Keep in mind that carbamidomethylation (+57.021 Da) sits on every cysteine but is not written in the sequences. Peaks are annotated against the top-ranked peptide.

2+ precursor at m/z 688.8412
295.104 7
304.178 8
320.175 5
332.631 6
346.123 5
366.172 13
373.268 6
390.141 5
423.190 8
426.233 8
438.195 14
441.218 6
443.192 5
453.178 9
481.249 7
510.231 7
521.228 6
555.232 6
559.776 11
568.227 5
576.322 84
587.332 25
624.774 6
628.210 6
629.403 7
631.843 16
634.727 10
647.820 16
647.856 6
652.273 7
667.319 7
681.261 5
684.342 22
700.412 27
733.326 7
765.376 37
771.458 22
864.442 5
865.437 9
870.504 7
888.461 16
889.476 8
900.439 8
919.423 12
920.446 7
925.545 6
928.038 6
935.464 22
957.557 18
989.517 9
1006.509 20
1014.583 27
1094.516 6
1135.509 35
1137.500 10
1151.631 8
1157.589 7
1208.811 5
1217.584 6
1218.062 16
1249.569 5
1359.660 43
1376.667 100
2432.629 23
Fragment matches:
* 441.218 = y3-NH3
* 667.319 = y5-NH3
* 684.342 = y5
* 919.423 = b8
* 1135.509 = y9
Peptide call: KIGSCFPEWPR
Estimated confidence: high, 90%
Elemental formula: C63H93N17O16S | Monoisotopic mass: 1375.6707 Da | Precursor error: -2.1 ppm | Bonds covered: 3 of 10 | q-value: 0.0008 | Protein match: Beta-defensin 9 (Defb9, Q8R2I6) | Protein positions: 51-61 | Taxon: Mus musculus | Observed mass: 1375.668 Da

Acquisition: Species sampled: Mus musculus. The sample: material: sperm from caudal epididymis; time: 8 weeks old; multiplexed genotypes: Tmem232 knockout and wild type. Protein digestion was performed with trypsin. Recorded on timsTOF Pro. Fragment m/z values are singly charged equivalents where a charge could be assigned, and as recorded otherwise.